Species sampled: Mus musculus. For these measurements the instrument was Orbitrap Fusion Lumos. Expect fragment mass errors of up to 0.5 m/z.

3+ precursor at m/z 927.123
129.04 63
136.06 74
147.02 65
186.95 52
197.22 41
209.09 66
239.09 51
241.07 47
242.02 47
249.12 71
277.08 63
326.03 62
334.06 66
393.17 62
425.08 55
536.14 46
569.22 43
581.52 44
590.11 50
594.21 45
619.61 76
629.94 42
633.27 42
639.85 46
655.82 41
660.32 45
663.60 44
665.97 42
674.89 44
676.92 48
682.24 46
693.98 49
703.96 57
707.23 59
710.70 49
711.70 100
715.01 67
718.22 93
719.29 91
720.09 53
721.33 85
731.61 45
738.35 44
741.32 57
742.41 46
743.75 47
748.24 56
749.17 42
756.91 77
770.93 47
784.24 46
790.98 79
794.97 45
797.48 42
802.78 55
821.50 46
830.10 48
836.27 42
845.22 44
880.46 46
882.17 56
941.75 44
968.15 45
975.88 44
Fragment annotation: -
Sequence: unassigned